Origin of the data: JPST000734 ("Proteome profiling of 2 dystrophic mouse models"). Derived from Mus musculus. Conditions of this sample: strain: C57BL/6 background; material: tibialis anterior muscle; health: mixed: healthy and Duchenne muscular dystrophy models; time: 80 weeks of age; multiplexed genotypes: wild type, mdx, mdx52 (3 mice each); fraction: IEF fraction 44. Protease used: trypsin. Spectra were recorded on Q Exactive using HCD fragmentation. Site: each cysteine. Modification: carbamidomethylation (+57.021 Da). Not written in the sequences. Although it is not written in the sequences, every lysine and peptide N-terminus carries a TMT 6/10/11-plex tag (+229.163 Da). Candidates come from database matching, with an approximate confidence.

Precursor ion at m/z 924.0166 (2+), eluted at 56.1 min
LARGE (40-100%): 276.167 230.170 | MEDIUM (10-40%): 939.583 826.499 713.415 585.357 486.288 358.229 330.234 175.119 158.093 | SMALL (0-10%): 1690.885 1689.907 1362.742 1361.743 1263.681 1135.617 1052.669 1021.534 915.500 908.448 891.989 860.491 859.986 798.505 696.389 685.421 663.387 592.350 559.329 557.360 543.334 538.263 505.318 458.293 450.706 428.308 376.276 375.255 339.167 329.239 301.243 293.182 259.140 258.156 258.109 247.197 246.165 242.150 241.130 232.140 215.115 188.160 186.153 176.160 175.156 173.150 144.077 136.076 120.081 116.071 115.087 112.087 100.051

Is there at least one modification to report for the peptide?
No modification to report.

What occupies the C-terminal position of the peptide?
Arginine (R)

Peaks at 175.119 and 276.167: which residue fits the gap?
gap=101.048; residue=threonine (T); residue mass=101.048

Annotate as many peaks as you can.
{"276.167": "y2", "230.170": "cleaved tag", "486.288": "b2", "358.229": "b1", "713.415": "b4", "826.499": "b5", "175.119": "y1", "330.234": "a1", "585.357": "b3", "939.583": "b6", "158.093": "y1-17", "259.140": "y2-17", "120.081": "immonium F", "458.293": "a2", "557.360": "a3", "242.150": "int QI", "258.156": "y2-18", "112.087": "immonium R-17", "685.421": "a4", "1052.669": "b7", "1021.534": "y8", "908.448": "y7", "798.505": "a5", "1362.742": "y11 isotope", "538.263": "y4", "696.389": "b4-17", "258.109": "int QE", "1361.743": "y11", "915.500": "prec-17^2+"}

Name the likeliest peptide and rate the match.
QQVQILLQEFDTR - confident, 99%

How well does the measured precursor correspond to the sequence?
The calculated m/z comes out at 924.0149, for an error of +1.9 ppm.

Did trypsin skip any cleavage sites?
The peptide contains none.

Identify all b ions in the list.
b1, b2, b3, b4, b5, b6 and b7.

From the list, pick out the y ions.
y1, y2, y4, y7, y8 and y11.